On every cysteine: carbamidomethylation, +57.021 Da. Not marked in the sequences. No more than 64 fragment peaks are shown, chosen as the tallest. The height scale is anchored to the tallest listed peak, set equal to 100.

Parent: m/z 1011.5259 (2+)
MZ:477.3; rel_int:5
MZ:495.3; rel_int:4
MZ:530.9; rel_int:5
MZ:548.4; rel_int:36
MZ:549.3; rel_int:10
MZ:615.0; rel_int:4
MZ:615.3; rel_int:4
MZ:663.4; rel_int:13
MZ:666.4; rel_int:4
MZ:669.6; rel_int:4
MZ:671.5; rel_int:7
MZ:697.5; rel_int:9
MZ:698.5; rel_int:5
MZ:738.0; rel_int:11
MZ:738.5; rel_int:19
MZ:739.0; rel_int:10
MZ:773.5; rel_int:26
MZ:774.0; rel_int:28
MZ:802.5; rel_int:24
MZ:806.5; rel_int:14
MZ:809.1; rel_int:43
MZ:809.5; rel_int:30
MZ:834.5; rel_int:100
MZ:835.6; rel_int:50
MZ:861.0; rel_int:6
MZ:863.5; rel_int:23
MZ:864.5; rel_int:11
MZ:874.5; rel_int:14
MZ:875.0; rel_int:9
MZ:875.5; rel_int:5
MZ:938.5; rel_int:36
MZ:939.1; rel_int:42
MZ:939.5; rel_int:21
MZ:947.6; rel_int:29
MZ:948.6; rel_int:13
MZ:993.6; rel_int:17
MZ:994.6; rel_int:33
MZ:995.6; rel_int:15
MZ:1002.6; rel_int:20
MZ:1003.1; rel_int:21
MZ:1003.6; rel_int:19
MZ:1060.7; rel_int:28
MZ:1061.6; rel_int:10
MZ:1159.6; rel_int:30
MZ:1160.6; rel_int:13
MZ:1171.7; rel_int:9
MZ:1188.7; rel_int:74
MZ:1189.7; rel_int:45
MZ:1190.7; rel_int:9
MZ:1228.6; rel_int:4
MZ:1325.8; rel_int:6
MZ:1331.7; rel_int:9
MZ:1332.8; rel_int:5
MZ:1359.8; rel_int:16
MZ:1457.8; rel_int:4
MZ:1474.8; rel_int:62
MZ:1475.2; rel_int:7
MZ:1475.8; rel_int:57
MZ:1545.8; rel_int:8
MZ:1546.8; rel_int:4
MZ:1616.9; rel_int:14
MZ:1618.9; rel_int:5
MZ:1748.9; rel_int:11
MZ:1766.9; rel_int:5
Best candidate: RVPAATTHPEVSIDAAMQK (confident)
Chemical formula: C86H144N26O28S
Calculated mass: 2021.0364 Da
Backbone bonds with an ion: 12 of 18
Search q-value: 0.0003
Fragment ions: b5 495.3; b10^2+ 530.9; y5 548.4; y5 isotope 549.3; y6 663.4; a7 669.6; b7 697.5; b14^2+ 738.0; b15^2+ 773.5; a8 806.5; b16^2+ 809.1; b8 834.5; b8 isotope 835.6; y8 863.5; y8 isotope 864.5; b17^2+ 874.5; b18^2+ 938.5; precursor-H2O^2+ 1002.6; b10 1060.7; b10 isotope 1061.6; b11 1159.6; b11 isotope 1160.6; y11-NH3 1171.7; y11 1188.7; y11 isotope 1189.7; b12-H2O 1228.6; y12 1325.8; b13 1359.8; b14-NH3 1457.8; b14 1474.8; b15 1545.8; b15 isotope 1546.8; b16 1616.9; y17-H2O 1748.9; y17 1766.9

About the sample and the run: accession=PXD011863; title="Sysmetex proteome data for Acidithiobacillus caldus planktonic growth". Sample: Acidithiobacillus caldus. Proteolysis was carried out with trypsin. Tandem mass spectra were obtained on LTQ Orbitrap Elite. Fragment tolerance: 0.5 m/z.